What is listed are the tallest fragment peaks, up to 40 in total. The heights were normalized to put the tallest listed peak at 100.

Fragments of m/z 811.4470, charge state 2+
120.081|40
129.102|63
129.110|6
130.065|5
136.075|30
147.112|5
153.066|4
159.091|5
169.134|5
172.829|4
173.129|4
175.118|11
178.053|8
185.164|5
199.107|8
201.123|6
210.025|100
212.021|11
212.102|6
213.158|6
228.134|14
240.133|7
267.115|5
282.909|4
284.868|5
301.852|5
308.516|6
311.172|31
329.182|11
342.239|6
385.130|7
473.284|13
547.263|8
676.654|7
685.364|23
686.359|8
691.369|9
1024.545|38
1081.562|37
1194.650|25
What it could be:
#1 VQTVLGPIEPDQLGR (confidence 0.99)
Modified residues: none; Formula: C71H120N20O23; Calculated mass: 1620.8835 Da; Intensity explained: 34%; Protein: N-acetyltaurine hydrolase (pter, B5X4Y9); Taxon: Salmo salar; Neutral mass: 1620.879 Da; Residues the ladder does not order: V1-Q2, P7-E9, P10-D11, Q12-G14
Assignments:
y9 1024.545
y10 1081.562
b3-18 311.172
y11 1194.650
y6 685.364
b2 228.134
y4 473.284
y1 175.118
b3 329.182

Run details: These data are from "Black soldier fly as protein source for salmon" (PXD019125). Sample organism: Salmo salar. The sample: material: skin mucus; time: 7 weeks of feeding. Peptides were generated by digestion with trypsin. Precursors were fragmented using HCD; instrument: Q Exactive.